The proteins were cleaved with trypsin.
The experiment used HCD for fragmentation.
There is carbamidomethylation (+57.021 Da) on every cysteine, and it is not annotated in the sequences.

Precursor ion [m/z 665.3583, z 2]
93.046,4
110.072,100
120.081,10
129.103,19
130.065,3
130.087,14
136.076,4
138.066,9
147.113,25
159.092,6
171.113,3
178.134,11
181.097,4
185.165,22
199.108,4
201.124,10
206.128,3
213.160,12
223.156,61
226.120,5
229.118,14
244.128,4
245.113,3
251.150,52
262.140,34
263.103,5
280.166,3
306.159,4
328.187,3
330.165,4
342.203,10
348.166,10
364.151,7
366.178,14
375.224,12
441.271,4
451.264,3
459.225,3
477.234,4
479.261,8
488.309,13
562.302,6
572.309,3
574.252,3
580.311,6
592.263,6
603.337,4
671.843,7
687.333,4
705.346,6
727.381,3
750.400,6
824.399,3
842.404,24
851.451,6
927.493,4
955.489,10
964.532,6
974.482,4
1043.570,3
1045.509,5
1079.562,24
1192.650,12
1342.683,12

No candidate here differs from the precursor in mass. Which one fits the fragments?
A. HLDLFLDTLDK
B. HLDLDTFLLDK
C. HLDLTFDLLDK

Best fit: C

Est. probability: 99%
Fragment ions: 110.072 Imm-H | 120.081 Imm-F | 129.103 y1-18 | 130.087 y1-17 | 147.113 y1 | 201.124 internal LD-28 | 223.156 a2 | 229.118 internal LD | 244.128 y2-18 | 245.113 y2-17 | 251.150 b2 | 262.140 y2 | 263.103 internal FD | 330.165 internal DLT | 342.203 internal LDL | 348.166 b3-18 | 364.151 internal TFD | 366.178 b3 | 375.224 y3 | 451.264 a4 | 477.234 internal DLTF | 479.261 b4 | 488.309 y4 | 562.302 b5-18 | 580.311 b5 | 603.337 y5 | 727.381 b6 | 750.400 y6 | 824.399 b7-18 | 842.404 b7 | 851.451 y7 | 927.493 a8 | 955.489 b8 | 964.532 y8 | 1079.562 y9 | 1192.650 y10